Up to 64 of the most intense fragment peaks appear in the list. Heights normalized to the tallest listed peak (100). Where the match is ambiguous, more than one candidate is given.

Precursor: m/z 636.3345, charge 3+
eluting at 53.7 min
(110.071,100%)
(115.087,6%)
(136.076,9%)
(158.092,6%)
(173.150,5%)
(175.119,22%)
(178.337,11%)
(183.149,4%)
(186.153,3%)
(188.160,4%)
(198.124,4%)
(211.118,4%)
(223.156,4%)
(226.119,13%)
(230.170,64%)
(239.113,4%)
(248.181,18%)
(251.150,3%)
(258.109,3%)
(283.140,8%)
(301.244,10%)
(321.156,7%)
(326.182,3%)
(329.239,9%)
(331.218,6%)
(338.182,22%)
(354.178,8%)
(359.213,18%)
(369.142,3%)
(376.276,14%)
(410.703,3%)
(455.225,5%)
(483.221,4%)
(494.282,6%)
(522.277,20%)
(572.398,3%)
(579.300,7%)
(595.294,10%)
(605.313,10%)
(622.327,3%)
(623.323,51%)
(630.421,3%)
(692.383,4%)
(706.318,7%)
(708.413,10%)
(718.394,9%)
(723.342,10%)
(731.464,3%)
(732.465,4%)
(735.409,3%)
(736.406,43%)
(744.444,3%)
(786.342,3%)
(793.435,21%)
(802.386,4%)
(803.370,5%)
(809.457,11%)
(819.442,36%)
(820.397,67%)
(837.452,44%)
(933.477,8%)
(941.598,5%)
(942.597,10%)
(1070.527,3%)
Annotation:
m/z 110.071: Imm-H
m/z 136.076: Imm-Y
m/z 158.092: y1-17
m/z 175.119: y1
m/z 198.124: internal-PQ-28
m/z 211.118: internal-TH-28
m/z 223.156: internal-HL-28
m/z 226.119: internal-PQ
m/z 230.170: intact tag
m/z 239.113: internal-TH
m/z 251.150: internal-HL
m/z 258.109: internal-GAE
m/z 283.140: internal-PQG
m/z 321.156: y2-17
m/z 331.218: a1
m/z 338.182: y2
m/z 354.178: internal-PQGA
m/z 359.213: b1
m/z 410.703: y7^2
m/z 483.221: internal-PQGAE
m/z 494.282: a2
m/z 522.277: b2
m/z 605.313: b3-18
m/z 623.323: b3
m/z 706.318: y6-17
m/z 708.413: a4
m/z 718.394: b4-18
m/z 723.342: y6
m/z 736.406: b4
m/z 802.386: y7-18
m/z 803.370: y7-17
m/z 809.457: a5
m/z 819.442: b5-18
m/z 820.397: y7
m/z 837.452: b5
m/z 933.477: y8
m/z 1070.527: y9
Best hit: [+229.1629]-EYTLTHLPQGAEYR
Estimated probability: 0.99
Competing matches: none
Mods: a TMT 6/10/11-plex tag on the N-terminus
Chemical formula: C83[13C]4H132N21[15N]O26
Calculated monoisotopic mass: 1905.9788 Da
Precursor mass error: +1.5 ppm
Share of listed intensity explained: 79%
Backbone bonds with an ion: 10 of 13
Species: Homo sapiens
Observed mass: 1905.982 Da
Order not shown by the fragments: Q9-E12

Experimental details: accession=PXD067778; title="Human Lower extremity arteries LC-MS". Species sampled: Homo sapiens. The study screens proteins in lower extremity arteries from patients with type 2 diabetes and from non-diabetic controls to find therapeutic targets for diabetic vascular complications. Three diabetic and three control artery samples, obtained at amputation, were labelled with a 6-plex TMT and measured together in repeated injections. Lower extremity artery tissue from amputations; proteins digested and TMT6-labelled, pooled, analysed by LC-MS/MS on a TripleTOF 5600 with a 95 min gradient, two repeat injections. Sample details: material: lower extremity artery. Proteolysis: trypsin. MS instrument: TripleTOF 5600 | fragmentation: HCD.